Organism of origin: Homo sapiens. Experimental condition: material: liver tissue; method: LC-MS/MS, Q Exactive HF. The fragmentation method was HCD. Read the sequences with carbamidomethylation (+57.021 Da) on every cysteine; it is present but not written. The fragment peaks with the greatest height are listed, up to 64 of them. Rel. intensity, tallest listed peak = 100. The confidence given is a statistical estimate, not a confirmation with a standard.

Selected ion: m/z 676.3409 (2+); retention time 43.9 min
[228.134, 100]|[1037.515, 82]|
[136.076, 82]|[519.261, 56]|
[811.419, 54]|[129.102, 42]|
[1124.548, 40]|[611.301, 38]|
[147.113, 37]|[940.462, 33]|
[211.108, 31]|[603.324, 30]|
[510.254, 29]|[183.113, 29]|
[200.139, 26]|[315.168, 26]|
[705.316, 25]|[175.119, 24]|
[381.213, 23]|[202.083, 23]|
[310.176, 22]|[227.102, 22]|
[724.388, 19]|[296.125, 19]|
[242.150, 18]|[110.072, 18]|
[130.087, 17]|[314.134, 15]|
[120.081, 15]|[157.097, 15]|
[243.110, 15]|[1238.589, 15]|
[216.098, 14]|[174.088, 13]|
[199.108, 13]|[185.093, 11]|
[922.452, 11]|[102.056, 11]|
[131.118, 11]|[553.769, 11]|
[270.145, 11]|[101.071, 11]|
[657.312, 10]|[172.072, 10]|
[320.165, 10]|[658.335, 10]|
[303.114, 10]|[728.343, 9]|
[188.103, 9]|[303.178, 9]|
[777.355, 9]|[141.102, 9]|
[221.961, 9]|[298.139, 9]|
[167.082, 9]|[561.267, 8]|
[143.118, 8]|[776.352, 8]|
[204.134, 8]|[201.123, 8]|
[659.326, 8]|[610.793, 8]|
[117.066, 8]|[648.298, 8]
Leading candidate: INSPESLTEAYK, probability 99%
PTMs: none | Cleavages seen: 11 of 11 | Taxon: Homo sapiens | Stretches of unproven order: none
Peak labels: imm. E (102.056), y1-H2O (129.102), y1-NH3 (130.087), imm. Y (136.076), y1 (147.113), internal SP-CO (157.097), internal SP-H2O (167.082), internal NS-CO (174.088), internal SL-H2O (183.113), internal SP (185.093), internal PE-CO (199.108), a2 (200.139), internal SL (201.123), internal NS (202.083), b2-NH3 (211.108), internal PE (227.102), b2 (228.134), internal SPE-H2O (296.125), b3-NH3 (298.139), y2 (310.176), internal SPE (314.134), b3 (315.168), y3 (381.213), y4 (510.254), y9++ (519.261), y10-H2O++ (553.769), y11-H2O++ (610.793), y5 (611.301), internal PESLTE (657.312), y6 (724.388), y7 (811.419), y8-H2O (922.452), y8 (940.462), y9 (1037.515), y10 (1124.548), y11 (1238.589)